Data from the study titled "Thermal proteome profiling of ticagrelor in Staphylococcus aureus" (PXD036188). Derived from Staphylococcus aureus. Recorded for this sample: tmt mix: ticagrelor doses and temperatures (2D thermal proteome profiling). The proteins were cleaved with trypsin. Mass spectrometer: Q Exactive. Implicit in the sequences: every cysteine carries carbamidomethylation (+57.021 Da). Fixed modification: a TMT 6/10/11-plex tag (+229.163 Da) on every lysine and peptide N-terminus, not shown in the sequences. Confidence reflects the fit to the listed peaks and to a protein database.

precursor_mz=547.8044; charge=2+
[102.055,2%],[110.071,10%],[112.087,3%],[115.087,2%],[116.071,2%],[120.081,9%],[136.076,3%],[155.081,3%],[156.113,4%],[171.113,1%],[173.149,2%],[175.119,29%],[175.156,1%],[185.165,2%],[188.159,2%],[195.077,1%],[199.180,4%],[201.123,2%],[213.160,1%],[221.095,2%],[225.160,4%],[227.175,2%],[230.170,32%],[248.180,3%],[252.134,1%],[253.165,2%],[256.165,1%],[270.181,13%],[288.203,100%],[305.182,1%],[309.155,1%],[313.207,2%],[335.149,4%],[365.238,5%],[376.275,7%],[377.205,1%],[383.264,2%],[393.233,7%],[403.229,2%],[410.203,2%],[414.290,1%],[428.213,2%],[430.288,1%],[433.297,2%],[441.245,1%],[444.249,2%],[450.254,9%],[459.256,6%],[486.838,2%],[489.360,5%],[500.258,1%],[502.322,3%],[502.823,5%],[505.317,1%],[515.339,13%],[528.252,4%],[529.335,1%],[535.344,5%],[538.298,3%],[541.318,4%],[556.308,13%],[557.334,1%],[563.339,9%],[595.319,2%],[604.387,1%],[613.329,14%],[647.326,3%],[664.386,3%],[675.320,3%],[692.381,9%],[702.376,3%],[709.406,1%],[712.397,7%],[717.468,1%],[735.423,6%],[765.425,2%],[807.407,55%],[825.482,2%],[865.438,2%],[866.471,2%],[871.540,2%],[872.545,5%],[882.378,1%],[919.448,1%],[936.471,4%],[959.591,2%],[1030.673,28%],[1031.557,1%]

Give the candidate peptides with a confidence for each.
YGIEDIR, 98%

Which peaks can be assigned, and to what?
175.12 is y1 | 288.20 is y2 | 403.23 is y3 | 702.38 is y6 | 393.23 is b1 | 450.25 is b2 | 563.34 is b3 | 692.38 is b4 | 807.41 is b5 | 365.24 is a1 | 535.34 is a3 | 664.39 is a4 | 171.11 is int(GI) | 102.06 is immonium E | 112.09 is immonium R-NH3 | 136.08 is immonium Y | 230.17 is cleaved tag

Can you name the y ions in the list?
y1, y2, y3 and y6.

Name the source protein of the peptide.
Phenylalanine--tRNA ligase alpha subunit (pheS, P68849), residues 324 to 330 (other genes whose proteins hold it: 1).

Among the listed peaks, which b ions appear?
b1, b2, b3, b4 and b5.

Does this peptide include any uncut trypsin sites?
No.